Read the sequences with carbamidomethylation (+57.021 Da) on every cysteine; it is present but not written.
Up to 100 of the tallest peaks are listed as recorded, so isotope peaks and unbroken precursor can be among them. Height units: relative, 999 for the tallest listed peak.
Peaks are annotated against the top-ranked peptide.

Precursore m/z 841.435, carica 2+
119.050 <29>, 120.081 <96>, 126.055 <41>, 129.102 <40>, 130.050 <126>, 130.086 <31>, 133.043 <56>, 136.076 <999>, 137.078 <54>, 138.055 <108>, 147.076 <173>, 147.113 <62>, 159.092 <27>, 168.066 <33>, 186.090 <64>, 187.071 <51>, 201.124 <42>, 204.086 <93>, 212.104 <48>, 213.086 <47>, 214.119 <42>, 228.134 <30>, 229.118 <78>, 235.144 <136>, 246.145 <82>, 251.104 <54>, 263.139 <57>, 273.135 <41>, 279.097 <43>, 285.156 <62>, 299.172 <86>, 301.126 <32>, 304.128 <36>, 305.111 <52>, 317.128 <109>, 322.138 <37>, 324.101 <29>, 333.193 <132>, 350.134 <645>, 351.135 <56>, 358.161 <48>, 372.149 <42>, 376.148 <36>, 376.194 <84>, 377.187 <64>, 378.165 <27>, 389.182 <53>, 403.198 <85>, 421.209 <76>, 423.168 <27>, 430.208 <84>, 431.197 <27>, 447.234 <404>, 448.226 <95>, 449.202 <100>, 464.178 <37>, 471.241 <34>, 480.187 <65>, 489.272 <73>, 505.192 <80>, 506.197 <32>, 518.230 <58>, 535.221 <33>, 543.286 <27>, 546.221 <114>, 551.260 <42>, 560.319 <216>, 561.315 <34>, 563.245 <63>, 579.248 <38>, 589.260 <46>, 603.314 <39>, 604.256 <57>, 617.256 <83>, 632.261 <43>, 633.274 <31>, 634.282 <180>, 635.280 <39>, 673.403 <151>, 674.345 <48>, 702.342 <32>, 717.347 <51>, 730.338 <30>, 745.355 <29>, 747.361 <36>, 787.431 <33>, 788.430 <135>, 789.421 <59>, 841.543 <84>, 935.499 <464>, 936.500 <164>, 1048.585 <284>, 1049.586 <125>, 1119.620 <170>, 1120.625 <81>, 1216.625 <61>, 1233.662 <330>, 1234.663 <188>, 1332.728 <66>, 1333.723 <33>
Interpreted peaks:
| m/z | ion |
|---|---|
| 147.113 | y1 +K |
| 333.193 | y2 +W |
| 447.234 | y3 +N |
| 560.319 | y4 +I |
| 673.403 | y5 +I |
| 788.430 | y6 +D |
| 935.499 | y7 +F |
| 1048.585 | y8 +I |
| 1119.620 | y9 +A |
| 1233.662 | y10 +N |
| 1332.728 | y11 +V |
| 187.071 | b2 +AD |
| 350.134 | b3 +Y |
| 449.202 | b4 +V |
| 563.245 | b5 +N |
| 634.282 | b6 +A |
| 747.361 | b7 +I |
| 129.102 | y1-H2O |
| 130.086 | y1-NH3 |
| 430.208 | y3-NH3 |
| 1216.625 | y10-NH3 |
| 431.197 | b4-H2O |
| 546.221 | b5-NH3 |
| 617.256 | b6-NH3 |
| 730.338 | b7-NH3 |
| 322.138 | a3 |
| 421.209 | a4 |
| 201.124 | int(DI-CO) |
| 214.119 | int(VN) |
| 228.134 | int(IN) |
| 229.118 | int(DI) |
| 235.144 | int(YV-CO) |
| 251.104 | int(DY-CO) |
| 263.139 | int(YV) |
| 279.097 | int(DY) |
| 285.156 | int(VNA) |
| 299.172 | int(NAI) |
| 378.165 | int(DYV) |
| 489.272 | int(IFDI) |
| 120.081 | imm. F |
| 136.076 | imm. Y |
| 159.092 | imm. W |
| 137.078 | imm. Y 13C |
| 351.135 | b3 13C |
| 635.280 | b6 13C |
| 936.500 | y7 13C |
| 1049.586 | y8 13C |
| 1120.625 | y9 13C |
| 1234.663 | y10 13C |
| 1333.723 | y11 13C |
Assignment: ADYVNAIFDIINWK (confident, 99%)
Backbone bonds with an ion: 12 of 13
From protein: Superoxide dismutase (PSYICH_LOCUS7452, A0A9P0CQ10)
Protein positions: 192-205
Observed mass: 1680.855 Da
Stretches of unproven order: A1-D2

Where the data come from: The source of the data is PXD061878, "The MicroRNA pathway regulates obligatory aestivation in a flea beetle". Sample species: Psylliodes chrysocephalus. Recorded for this sample: material: whole body, adult females (pool of 4). Cleaved with trypsin. MS/MS on Q Exactive, fragmentation by HCD.